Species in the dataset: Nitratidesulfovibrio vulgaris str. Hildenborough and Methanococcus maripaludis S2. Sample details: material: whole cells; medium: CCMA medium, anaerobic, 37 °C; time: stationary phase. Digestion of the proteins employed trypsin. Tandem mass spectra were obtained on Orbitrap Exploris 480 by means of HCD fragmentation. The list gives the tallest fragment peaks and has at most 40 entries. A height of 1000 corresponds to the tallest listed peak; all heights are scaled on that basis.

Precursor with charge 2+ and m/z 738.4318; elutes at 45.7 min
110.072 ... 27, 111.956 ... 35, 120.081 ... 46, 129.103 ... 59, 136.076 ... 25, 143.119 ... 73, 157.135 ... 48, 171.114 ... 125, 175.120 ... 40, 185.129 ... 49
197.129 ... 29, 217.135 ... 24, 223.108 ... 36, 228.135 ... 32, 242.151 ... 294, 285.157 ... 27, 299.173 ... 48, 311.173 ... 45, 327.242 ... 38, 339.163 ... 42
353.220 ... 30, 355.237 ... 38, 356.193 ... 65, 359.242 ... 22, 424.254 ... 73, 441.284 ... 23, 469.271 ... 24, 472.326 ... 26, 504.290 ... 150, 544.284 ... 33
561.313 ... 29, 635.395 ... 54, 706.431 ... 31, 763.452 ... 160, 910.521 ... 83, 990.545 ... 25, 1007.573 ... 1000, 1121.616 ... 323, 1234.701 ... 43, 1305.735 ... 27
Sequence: GIALNPFGAYLALR
Assignment confidence: probable, 90%
PTMs: none; Molecular formula: C70H110N18O17; Precursor error: +13.1 ppm; Cleavages seen: 11 of 13; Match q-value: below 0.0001; Species: Nitratidesulfovibrio vulgaris; Observed mass: 1474.849 Da; Order not fixed by the main ion series: G1-I2, A12-L13
Identified fragments: [(1007.573, "y9"), (1121.616, "y10"), (242.151, "b3"), (763.452, "y7"), (504.290, "y9++"), (171.114, "b2"), (910.521, "y8"), (143.119, "a2"), (635.395, "y5"), (185.129, "int(IA)"), (157.135, "int(IA-CO)"), (299.173, "int(ALN)"), (120.081, "immonium F"), (1234.701, "y11"), (175.120, "y1"), (355.237, "b4"), (327.242, "a4"), (228.135, "int(LN)"), (706.431, "y6"), (561.313, "y10++"), (1305.735, "y12"), (472.326, "y4"), (136.076, "immonium Y"), (990.545, "y9-NH3"), (359.242, "y3")]